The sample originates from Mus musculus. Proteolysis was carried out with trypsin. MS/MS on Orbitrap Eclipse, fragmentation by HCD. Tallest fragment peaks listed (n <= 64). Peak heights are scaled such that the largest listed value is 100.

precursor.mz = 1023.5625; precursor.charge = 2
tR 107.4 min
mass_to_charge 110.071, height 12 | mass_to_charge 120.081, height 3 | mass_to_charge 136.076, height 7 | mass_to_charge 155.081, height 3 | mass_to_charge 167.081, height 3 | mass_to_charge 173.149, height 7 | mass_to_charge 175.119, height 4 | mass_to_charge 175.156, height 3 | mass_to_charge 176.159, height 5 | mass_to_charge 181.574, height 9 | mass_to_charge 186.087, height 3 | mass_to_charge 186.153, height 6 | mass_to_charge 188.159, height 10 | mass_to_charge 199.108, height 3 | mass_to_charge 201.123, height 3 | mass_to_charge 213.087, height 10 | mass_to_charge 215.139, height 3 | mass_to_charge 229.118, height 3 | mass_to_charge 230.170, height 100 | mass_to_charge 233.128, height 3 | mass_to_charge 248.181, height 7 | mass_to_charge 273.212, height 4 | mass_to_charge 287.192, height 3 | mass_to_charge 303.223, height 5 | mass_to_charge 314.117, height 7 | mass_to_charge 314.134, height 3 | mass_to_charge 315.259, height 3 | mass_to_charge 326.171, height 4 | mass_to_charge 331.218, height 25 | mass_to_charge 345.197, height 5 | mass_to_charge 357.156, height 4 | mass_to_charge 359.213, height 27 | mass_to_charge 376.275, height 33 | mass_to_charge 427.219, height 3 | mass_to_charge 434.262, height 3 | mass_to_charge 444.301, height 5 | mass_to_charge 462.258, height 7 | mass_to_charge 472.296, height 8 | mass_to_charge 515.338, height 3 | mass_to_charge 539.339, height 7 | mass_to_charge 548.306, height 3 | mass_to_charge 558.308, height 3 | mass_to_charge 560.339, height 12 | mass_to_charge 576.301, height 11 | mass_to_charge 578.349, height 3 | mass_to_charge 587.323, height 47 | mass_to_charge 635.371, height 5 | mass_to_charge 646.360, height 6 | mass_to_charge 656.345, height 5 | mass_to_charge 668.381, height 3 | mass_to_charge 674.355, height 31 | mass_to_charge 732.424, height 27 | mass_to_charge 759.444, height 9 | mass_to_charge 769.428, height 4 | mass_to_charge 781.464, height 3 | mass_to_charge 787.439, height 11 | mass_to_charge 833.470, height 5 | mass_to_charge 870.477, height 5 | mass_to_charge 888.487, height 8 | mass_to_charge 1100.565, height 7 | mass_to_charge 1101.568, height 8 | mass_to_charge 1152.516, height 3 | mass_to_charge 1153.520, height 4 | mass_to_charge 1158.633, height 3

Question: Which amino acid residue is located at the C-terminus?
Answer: Lysine, i.e. K.

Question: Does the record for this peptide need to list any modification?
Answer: Yes, as follows: a TMT 6/10/11-plex tag on the N-terminus, oxidation on W13 and a TMT 6/10/11-plex tag on K14.

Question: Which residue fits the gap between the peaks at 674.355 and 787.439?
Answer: The spacing comes out at 113.084. That corresponds to leucine or isoleucine (L/I), residue mass 113.084.

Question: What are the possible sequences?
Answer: (tmt)-ELDSITPDITPGW(ox)K(tmt), 0.90

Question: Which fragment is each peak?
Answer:
- 230.170: cleaved tag
- 587.323: b3
- 376.275: y1
- 674.355: b4
- 732.424: y4
- 359.213: b1
- 331.218: a1
- 560.339: y2-H2O
- 787.439: b5
- 213.087: internal PD
- 759.444: a5
- 1101.568: b8 iso1
- 472.296: b2
- 888.487: b6
- 1100.565: b8
- 646.360: a4
- 656.345: b4-H2O
- 444.301: a2
- 635.371: y3
- 833.470: y5
- 870.477: b6-H2O
- 326.171: internal PDI
- 769.428: b5-H2O
- 357.156: internal PGW(ox)
- 201.123: internal SI
- 578.349: y2
- 215.139: internal IT
- 314.134: internal TPD
- 1158.633: y8
- 155.081: internal PG
- 199.108: internal TP
- 427.219: internal ITPD
- 229.118: internal LD

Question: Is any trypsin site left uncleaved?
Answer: Count: 0.